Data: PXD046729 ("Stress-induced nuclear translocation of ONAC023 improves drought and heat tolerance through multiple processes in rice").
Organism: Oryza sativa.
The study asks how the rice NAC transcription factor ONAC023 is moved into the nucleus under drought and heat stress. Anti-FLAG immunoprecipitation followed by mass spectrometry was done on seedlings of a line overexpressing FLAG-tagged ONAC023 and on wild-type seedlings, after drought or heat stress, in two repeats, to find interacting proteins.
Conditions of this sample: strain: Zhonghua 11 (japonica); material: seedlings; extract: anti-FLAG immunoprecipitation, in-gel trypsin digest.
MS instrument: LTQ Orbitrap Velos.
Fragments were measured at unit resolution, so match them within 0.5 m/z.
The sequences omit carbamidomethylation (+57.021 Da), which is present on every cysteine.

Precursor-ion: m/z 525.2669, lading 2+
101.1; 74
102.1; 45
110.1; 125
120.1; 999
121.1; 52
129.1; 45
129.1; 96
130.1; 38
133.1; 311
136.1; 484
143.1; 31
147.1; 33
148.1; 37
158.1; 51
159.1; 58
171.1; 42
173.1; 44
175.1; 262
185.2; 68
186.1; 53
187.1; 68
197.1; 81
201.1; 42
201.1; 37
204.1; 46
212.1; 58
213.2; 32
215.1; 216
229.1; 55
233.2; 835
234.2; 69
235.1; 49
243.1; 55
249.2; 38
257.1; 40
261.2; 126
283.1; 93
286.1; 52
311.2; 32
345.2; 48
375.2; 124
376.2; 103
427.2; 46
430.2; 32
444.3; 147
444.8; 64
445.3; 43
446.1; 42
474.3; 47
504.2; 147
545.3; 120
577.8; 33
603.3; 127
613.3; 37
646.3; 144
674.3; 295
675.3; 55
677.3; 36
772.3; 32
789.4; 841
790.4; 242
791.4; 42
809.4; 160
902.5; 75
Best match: M(+15.99)LDGLEDLK
Assignment confidence: 99%
PTMs: oxidation on M1
Matched intensity: 44%
Backbone bonds with an ion: 6 of 8
Stretches of unproven order: G4-L5, D7-L8
Labelled peaks:
m/z 120.1: a1
m/z 129.1: y1-H2O
m/z 147.1: y1
m/z 233.2: a2
m/z 261.2: b2
m/z 375.2: y3
m/z 504.2: y4
m/z 674.3: y6
m/z 789.4: y7
m/z 902.5: y8